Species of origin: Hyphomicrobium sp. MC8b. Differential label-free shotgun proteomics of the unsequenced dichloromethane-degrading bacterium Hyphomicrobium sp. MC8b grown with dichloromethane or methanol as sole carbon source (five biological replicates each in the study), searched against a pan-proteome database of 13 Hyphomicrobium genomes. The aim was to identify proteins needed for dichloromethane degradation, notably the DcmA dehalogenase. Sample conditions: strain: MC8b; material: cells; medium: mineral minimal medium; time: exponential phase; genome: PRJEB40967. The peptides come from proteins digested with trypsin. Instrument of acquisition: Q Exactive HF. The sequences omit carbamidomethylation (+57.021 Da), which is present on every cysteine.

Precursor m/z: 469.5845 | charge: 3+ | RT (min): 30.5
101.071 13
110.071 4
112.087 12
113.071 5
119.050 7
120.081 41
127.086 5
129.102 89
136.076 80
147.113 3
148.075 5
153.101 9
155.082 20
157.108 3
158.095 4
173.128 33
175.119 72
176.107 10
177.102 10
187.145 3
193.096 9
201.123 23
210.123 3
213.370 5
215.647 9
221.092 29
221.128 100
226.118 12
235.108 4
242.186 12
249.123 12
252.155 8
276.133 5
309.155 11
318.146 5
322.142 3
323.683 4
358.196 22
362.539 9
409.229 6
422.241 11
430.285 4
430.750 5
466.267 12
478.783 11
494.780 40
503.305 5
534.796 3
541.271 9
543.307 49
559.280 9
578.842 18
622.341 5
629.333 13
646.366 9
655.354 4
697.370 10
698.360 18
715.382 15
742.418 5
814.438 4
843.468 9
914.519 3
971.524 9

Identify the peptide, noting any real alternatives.
YGTPGATLSEVRR
Confidence in the match: 99%

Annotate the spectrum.
175.119	y1
430.285	y3
215.647	y3^2
646.366	y5
323.683	y5^2
430.750	y7^2
466.267	y8^2
494.780	y9^2
543.307	y10^2
362.539	y10^3
622.341	y12^2
221.092	b2
322.142	b3
157.108	y1-18
158.095	y1-17
629.333	y5-17
742.418	y6-17
843.468	y7-17
422.241	y7-17^2
971.524	y9-17
534.796	y10-17^2
193.096	a2
226.118	internal PGA
112.087	imm(R-17)
136.076	imm(Y)